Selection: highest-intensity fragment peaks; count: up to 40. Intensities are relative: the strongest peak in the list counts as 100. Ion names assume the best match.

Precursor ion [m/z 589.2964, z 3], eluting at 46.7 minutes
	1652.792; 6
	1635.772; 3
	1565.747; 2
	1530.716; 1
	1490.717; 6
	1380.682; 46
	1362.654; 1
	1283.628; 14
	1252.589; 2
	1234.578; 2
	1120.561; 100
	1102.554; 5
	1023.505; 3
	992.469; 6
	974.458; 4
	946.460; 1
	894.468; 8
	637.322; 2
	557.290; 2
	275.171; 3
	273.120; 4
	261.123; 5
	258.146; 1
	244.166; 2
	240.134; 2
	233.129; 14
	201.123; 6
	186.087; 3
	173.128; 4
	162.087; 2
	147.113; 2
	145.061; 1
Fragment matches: 147.113: y1 +K | 637.322: y5 | 894.468: y7 +TR | 1023.505: y8 +E | 1120.561: y9 +P | 1283.628: y10 +Y | 1380.682: y11 +P | 1565.747: y13 +GQ | 1652.792: y14 +S | 201.123: b2 +IS | 258.146: b3 +G | 1490.717: b13 | 1102.554: y9-H2O | 1362.654: y11-H2O | 1635.772: y14-NH3 | 240.134: b3-H2O | 173.128: a2 | 145.061: internal SG | 186.087: internal GQ | 233.129: internal PY-CO | 261.123: internal PY | 273.120: internal SGQ
Likeliest peptide: ISGQPYPETRPYTEK [firm]
Theoretical neutral mass: 1764.8683 Da; Intensity explained: 91%; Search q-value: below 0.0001; Protein: Uncharacterized protein (g.35927, A0A1B6EI96); Residues: 141-155

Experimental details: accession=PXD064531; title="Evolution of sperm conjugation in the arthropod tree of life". Sample details: organism: Cuerna striata; material: spermatostyles (pooled from several males); extract: SDS-PAGE gel slice, in-gel tryptic digest; fraction: gel slice 2. The peptides result from digestion with trypsin. For these measurements the instrument was Orbitrap Fusion Lumos.